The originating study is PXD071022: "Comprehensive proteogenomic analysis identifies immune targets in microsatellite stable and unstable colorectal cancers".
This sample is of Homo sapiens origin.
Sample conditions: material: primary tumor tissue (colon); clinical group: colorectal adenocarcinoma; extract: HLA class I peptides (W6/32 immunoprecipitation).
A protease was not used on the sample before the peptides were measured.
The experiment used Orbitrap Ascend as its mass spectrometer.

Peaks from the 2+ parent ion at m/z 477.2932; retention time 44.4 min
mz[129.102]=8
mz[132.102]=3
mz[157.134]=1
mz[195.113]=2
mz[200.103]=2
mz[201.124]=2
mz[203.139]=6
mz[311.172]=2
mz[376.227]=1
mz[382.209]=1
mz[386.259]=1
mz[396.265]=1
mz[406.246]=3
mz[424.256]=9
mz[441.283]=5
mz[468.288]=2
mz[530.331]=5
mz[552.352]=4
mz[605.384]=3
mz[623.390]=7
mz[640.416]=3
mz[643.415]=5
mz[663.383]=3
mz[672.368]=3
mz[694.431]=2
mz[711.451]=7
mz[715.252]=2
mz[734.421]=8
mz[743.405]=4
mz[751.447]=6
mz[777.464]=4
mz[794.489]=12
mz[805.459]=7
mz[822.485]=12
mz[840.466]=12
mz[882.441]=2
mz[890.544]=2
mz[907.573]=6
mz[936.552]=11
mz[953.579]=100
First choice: [Gln->pyro-Glu]-QAKLKAQAL (confident, 99%)
Formula: C43H76N12O12 | Monoisotopic mass: 952.5706 Da | Precursor error: +1.3 ppm | Explained intensity: 72% | Cleavages seen: 7 of 8 | Protein: Major vault protein (MVP, Q14764) | Order taken from the database: Q1-A2
Peak labels: {"953.579": "p", "822.485": "b(8)", "794.489": "a(8)", "424.256": "b(4)", "734.421": "b(7)-NH3", "805.459": "b(8)-NH3", "623.390": "b(6)", "751.447": "b(7)", "203.139": "y(2)", "530.331": "y(5)", "643.415": "y(6)", "441.283": "int LKAQ", "552.352": "b(5)", "132.102": "y(1)", "605.384": "b(6)-H2O", "406.246": "b(4)-H2O", "311.172": "b(3)", "468.288": "p-H2O^2", "386.259": "y(7)^2", "376.227": "b(7)^2"}